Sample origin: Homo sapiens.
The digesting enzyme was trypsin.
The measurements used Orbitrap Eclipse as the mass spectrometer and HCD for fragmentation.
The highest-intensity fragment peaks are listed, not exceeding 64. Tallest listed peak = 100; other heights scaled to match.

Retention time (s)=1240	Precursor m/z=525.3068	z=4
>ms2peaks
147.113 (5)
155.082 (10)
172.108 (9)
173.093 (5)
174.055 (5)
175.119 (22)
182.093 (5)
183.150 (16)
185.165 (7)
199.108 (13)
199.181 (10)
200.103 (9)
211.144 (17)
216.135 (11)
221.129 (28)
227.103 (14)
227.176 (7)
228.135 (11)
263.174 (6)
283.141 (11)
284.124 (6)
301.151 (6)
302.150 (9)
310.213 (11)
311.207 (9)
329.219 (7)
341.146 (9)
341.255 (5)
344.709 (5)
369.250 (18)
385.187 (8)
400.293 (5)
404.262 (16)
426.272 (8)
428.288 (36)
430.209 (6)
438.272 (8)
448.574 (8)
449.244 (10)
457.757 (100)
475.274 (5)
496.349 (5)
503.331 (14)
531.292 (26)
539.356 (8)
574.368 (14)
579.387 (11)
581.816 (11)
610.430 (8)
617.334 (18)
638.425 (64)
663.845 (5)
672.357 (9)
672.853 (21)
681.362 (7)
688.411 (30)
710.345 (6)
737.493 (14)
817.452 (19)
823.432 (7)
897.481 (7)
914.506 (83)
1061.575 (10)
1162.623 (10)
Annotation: [(175.119, "y1"), (404.262, "y3"), (503.331, "y4"), (574.368, "y5"), (688.411, "y6"), (344.709, "y6++"), (817.452, "y7"), (914.506, "y8"), (457.757, "y8++"), (1061.575, "y9"), (531.292, "y9++"), (1162.623, "y10"), (581.816, "y10++"), (617.334, "y11++"), (681.362, "y12++"), (216.135, "b2"), (329.219, "b3"), (428.288, "b4"), (263.174, "b5++"), (638.425, "b6"), (737.493, "b7"), (369.250, "b7++"), (897.481, "y8-NH3"), (449.244, "y8-NH3++"), (672.357, "y12-H2O++"), (672.853, "y12-NH3++"), (199.108, "b2-NH3"), (311.207, "b3-H2O"), (400.293, "a4"), (610.430, "a6"), (155.082, "int AT-H2O"), (172.108, "int QA-CO"), (173.093, "int AT"), (183.150, "int PL-CO"), (200.103, "int QA"), (211.144, "int PL"), (227.103, "int PE"), (228.135, "int VQ"), (283.141, "int QAT-H2O"), (301.151, "int QAT"), (310.213, "int LVP"), (341.146, "int PEN"), (341.255, "int KLV"), (438.272, "int PLVQ")]
Match: SKLVPLVQATFPENAVTKR
Estimated probability: 99%
Also possible: none close
PTMs: none | Formula: C95H160N26O27 | Monoisotopic mass: 2097.1946 Da | Precursor mass error: +1.7 ppm | Matched intensity: 83% | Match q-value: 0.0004 | Protein: Ankyrin-1 (ANK1, P16157) | Position in protein: 1085-1103 | Organism: Homo sapiens | Stretches of unproven order: S1-K2, T17-K18